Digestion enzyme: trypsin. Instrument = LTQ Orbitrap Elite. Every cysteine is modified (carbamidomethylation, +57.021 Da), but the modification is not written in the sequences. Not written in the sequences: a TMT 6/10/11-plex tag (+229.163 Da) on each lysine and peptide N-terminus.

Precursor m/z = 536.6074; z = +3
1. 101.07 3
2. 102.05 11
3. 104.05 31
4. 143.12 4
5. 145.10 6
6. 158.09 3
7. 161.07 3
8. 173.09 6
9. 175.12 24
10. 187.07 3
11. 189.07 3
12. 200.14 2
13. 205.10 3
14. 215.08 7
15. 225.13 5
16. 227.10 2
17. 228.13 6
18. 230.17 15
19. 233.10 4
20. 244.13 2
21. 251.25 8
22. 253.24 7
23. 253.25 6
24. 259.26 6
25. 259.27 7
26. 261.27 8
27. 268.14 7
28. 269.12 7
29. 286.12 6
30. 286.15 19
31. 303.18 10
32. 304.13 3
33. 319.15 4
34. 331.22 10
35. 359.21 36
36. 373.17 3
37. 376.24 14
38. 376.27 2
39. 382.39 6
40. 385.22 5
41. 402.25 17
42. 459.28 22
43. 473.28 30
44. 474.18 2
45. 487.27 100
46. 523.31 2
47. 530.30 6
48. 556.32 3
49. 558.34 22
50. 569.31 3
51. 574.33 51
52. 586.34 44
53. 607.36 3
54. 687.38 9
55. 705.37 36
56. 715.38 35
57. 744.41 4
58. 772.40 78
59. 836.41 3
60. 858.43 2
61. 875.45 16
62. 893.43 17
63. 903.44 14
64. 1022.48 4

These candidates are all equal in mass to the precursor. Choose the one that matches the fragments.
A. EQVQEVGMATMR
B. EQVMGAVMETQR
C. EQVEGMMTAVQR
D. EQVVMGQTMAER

Answer C: EQVEGMMTAVQR.

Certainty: secure, 99%
Labelled peaks:
101.07  Q immonium
102.05  E immonium
104.05  M immonium
145.10  int(TA-CO)
158.09  y1-NH3
161.07  int(GM-CO)
173.09  int(TA)
175.12  y1
187.07  int(EG)
189.07  int(GM)
200.14  int(QV-CO)
205.10  int(MT-CO)
215.08  int(MT-H2O)
228.13  int(QV)
230.17  cleaved tag
233.10  int(MT)
286.12  int(MTA-H2O)
286.15  y2-NH3
303.18  y2
304.13  int(MTA)
331.22  a1
359.21  b1
385.22  y3-NH3
402.25  y3
459.28  a2
473.28  y4
487.27  b2
556.32  y5-H2O
558.34  a3
569.31  b3-NH3
574.33  y5
586.34  b3
687.38  a4
705.37  y6
715.38  b4
744.41  a5
772.40  b5
836.41  y7
875.45  a6
893.43  y8
903.44  b6
1022.48  y9